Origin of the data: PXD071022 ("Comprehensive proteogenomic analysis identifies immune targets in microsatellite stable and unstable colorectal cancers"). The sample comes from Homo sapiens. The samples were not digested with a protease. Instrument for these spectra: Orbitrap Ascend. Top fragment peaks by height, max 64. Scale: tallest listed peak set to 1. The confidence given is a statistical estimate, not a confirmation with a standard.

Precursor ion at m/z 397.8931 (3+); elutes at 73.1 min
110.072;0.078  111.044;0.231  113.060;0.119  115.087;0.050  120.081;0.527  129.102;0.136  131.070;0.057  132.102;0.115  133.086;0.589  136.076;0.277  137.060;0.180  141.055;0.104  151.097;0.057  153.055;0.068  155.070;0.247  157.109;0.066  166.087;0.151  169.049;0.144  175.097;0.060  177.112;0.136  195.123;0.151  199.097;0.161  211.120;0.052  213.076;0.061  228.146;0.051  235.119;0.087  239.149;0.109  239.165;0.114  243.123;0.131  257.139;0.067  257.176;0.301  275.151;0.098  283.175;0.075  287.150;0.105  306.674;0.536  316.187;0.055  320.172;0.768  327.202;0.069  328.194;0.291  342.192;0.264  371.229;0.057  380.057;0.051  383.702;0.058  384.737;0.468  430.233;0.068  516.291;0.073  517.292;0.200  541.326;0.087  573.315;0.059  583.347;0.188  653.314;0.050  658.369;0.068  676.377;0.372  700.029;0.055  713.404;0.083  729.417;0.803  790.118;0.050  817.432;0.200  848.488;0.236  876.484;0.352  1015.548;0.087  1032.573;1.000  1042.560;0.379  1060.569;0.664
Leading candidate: RYPVGRFPSL
Estimated probability: 99%
Other contenders: none found
Mass error: +1.2 ppm
Intensity explained: 46%
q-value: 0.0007
From protein: Protein fem-1 homolog A (FEM1A, Q9BSK4)
Protein positions: 552-561
Species: Homo sapiens
Measured neutral mass: 1190.657 Da
Fragment assignments: 120.08 imm F | 132.10 y1 | 136.08 imm Y | 316.19 y3 | 320.17 b2 | 430.23 b7-NH3++ | 516.29 b4 | 573.32 b5 | 658.37 y6-H2O | 676.38 y6 | 729.42 b6 | 848.49 a7 | 876.48 b7 | 1032.57 a9 | 1042.56 b9-H2O | 1060.57 b9